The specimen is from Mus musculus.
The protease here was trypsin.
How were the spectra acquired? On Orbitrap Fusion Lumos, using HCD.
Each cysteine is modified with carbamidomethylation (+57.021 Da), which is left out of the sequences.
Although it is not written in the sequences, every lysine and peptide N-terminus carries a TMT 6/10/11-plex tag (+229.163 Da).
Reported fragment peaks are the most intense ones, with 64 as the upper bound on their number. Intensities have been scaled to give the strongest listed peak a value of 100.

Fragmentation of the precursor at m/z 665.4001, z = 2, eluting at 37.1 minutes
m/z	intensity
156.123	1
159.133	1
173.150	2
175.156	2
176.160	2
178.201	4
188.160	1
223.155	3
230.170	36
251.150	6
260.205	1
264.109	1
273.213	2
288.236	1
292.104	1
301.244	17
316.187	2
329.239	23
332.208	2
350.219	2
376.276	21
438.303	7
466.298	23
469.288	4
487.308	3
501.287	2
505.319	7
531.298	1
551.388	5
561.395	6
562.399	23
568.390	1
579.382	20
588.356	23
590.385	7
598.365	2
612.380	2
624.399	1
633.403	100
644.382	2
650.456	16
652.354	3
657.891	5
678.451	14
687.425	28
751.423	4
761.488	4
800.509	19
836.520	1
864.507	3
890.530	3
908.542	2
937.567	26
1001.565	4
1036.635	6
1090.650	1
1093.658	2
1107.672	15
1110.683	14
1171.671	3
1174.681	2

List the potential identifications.
  VHLVM(ox)EK (prob. 0.99)

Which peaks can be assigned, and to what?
[(230.170, "intact tag"), (301.244, "a1"), (329.239, "b1"), (350.219, "int HLV"), (376.276, "y1"), (438.303, "a2"), (466.298, "b2"), (469.288, "y6-64^2"), (487.308, "y2-18"), (501.287, "y6^2"), (505.319, "y2"), (551.388, "a3"), (579.382, "b3"), (588.356, "y3-64"), (633.403, "p-64^2"), (650.456, "a4"), (652.354, "y3"), (678.451, "b4"), (687.425, "y4-64"), (751.423, "y4"), (761.488, "b5-64"), (800.509, "y5-64"), (864.507, "y5"), (890.530, "b6-64"), (937.567, "y6-64"), (1001.565, "y6")]

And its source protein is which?
Phytanoyl-CoA dioxygenase, peroxisomal (Phyh, O35386), residues 246 to 252.

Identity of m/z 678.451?
The m/z 678.451 peak is b4, meaning the first 4 residues (VHLV), charge 1+.

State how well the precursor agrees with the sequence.
The calculated m/z is 665.4019, so the error is -2.7 ppm.